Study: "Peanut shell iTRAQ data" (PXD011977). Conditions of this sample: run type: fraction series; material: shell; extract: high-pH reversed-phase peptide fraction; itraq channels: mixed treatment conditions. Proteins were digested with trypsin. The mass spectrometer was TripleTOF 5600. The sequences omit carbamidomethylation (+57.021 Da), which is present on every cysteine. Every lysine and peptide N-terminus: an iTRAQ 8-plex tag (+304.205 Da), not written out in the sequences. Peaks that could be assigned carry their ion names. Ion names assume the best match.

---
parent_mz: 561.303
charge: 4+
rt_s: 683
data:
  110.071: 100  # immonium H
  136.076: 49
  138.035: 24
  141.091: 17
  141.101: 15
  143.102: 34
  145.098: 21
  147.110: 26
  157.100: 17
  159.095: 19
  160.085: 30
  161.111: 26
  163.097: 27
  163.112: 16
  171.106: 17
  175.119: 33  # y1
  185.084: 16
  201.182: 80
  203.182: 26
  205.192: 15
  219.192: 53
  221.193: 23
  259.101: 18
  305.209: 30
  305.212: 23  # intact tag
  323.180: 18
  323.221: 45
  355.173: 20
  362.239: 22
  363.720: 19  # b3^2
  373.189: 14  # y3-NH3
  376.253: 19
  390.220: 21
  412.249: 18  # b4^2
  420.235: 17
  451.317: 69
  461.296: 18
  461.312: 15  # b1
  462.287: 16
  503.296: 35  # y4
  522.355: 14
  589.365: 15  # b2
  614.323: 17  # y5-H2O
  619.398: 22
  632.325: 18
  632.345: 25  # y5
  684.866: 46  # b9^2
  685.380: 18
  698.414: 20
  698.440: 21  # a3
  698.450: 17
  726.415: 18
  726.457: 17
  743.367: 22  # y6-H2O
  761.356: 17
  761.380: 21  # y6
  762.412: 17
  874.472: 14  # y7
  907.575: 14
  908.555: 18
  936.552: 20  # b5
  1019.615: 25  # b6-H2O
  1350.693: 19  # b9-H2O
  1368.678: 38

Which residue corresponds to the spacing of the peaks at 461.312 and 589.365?
The spacing comes out at 128.053. That corresponds to glutamine (Q), residue mass 128.059.

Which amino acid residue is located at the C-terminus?
Arginine [R].

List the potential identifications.
RQHPLTESDIEELQSR [0.99]